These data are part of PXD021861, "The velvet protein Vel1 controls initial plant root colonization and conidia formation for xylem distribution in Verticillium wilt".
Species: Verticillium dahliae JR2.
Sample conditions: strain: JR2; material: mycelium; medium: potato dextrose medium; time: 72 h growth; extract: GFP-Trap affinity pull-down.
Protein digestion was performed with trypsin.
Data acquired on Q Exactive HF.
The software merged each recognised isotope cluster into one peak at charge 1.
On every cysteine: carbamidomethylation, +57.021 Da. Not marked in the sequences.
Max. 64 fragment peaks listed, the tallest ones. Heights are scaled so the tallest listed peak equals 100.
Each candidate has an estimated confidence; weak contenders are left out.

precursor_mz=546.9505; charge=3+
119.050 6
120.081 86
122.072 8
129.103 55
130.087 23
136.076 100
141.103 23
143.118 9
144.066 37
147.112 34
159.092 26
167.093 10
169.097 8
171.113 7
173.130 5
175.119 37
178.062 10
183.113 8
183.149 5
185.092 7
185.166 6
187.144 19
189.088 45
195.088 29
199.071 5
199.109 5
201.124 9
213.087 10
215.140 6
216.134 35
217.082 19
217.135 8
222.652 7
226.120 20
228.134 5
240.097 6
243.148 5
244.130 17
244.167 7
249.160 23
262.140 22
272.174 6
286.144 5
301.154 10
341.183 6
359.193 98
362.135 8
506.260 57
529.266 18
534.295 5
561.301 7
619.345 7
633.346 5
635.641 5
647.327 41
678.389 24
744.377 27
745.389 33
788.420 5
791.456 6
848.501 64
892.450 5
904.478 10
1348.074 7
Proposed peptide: DTYLNKDGLIFPDK
How sure: firm
PTMs: none
Chemical formula: C75H115N17O24
Calculated monoisotopic mass: 1637.8301 Da
Mass error: -0.3 ppm
Cleavages seen: 7 of 13
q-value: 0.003
Precursor neutral mass: 1637.830 Da
Order not shown by the fragments: D1-T2, Y3-K6, D7-L9
Explained peaks:
  120.081 immonium F
  129.103 y1-H2O
  130.087 y1-NH3
  136.076 immonium Y
  143.118 internal GL-CO
  147.112 y1
  171.113 internal GL
  185.092 internal PD-CO
  189.088 a2
  199.071 b2-H2O
  213.087 internal PD
  217.082 b2
  228.134 internal LN
  244.130 y2-H2O
  262.140 y2
  301.154 internal KDG
  341.183 y3-H2O
  359.193 y3
  362.135 b3-H2O
  506.260 y4
  619.345 y5
  904.478 y8